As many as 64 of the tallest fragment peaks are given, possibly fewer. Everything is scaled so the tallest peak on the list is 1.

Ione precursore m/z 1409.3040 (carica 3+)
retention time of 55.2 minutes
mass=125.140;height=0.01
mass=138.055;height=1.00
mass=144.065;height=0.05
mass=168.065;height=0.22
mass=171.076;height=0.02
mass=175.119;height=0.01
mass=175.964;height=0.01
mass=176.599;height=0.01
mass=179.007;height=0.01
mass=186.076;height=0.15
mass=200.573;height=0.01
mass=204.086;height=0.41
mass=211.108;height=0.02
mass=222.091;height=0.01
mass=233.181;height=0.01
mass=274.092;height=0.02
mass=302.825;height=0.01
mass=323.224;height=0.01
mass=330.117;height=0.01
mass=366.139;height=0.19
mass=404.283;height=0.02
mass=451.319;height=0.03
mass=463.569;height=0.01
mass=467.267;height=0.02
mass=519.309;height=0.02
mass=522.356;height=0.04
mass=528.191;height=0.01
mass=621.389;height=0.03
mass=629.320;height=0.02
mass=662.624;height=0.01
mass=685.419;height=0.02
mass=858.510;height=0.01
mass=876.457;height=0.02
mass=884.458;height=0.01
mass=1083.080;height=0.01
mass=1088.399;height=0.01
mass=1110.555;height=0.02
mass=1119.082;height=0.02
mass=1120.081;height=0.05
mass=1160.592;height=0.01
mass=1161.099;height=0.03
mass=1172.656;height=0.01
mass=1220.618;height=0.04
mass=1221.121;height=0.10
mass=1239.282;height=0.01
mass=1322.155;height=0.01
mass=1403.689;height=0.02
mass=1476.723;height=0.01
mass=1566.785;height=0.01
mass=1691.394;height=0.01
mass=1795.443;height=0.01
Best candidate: (tmtpro)-VDLEDFEN(HexNAc5Hex6)NTAYAK(tmtpro) picked at isotope +1
Assignment confidence: strong, 90%
Other contenders: -
PTMs: a TMTpro tag on the N-terminus, an N-glycan of composition HexNAc5Hex6 on N8 and a TMTpro tag on K14
Elemental formula: C163[13C]14H280N24[15N]4O88
Calculated monoisotopic mass: 4223.8647 Da
Explained intensity: 82%
Bonds covered: 7 of 13
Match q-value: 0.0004
Taxon: Homo sapiens
Measured neutral mass: 4224.890 Da (M+1 peak)
Order taken from the database: L3-E4, F6-A11
Fragment annotation:
| m/z | ion |
|---|---|
| 138.055 | HexNAc fragment oxonium |
| 144.065 | HexNAc fragment oxonium |
| 168.065 | HexNAc-2H2O oxonium |
| 186.076 | HexNAc-H2O oxonium |
| 204.086 | HexNAc oxonium |
| 366.139 | HexHexNAc oxonium |
| 404.283 | b(1) |
| 451.319 | y(1) |
| 519.309 | b(2) |
| 522.356 | y(2) |
| 528.191 | Hex2HexNAc oxonium |
| 685.419 | y(3) |
| 876.457 | b(5) |
| 1119.082 | Y0^2+ |
| 1220.618 | Y1^2+ |
| 1221.121 | Y1^2+ 13C |
| 1322.155 | Y2^2+ |
| 1476.723 | y(10) |

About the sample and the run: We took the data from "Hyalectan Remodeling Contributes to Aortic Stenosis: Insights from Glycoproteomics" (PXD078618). Sample source (organism): Homo sapiens. Sample conditions: material: aortic valve leaflet; extract: guanidine HCl extract, glycopeptide enriched (HILIC-Z); multiplexed groups: control valve, noncalcified and calcified regions of diseased valve, pooled reference. The sample was digested using trypsin. Fragmentation was carried out by HCD, with Orbitrap Ascend as the instrument.